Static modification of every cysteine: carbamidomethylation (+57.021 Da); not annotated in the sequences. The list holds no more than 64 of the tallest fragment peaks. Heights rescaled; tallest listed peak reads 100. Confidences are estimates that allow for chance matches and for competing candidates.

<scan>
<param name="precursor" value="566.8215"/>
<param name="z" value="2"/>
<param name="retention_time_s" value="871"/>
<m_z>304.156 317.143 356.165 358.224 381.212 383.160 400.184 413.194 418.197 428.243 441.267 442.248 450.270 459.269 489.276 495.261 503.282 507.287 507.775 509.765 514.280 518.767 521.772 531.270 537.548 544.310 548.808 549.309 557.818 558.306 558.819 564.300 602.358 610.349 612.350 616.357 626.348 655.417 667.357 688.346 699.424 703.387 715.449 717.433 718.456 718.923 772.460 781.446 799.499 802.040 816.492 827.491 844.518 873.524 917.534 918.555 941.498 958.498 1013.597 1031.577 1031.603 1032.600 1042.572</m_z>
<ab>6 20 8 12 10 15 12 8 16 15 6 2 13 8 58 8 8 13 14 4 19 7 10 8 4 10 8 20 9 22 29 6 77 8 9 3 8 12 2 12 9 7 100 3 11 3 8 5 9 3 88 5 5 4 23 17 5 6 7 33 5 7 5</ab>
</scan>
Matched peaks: {"y2": 304.16, "b3": 317.14, "y6^2": 358.22, "b4-H2O": 400.18, "b4": 418.20, "y8-H2O^2": 450.27, "y8^2": 459.27, "y4": 489.28, "a5": 503.28, "y9-H2O^2": 507.29, "y9-NH3^2": 507.78, "b5": 531.27, "prec-H2O^2": 557.82, "prec-NH3^2": 558.31, "y5": 602.36, "b6-H2O": 626.35, "y6": 715.45, "y7": 816.49, "y8": 917.53, "b9-NH3": 941.50, "b9": 958.50, "y9": 1031.58}
Best match: TNTTLLGKER
Confidence in the match: high, 99%
PTMs: none
Theoretical neutral mass: 1131.6248 Da
Mass error: +3.2 ppm
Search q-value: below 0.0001
Residues whose order the peaks leave open: G7-K8

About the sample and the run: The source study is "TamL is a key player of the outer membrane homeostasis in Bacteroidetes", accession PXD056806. The sample derives from Flavobacterium johnsoniae. Conditions of this sample: medium: CYE medium. Protein digestion was performed with trypsin. The instrument in this experiment was timsTOF Pro.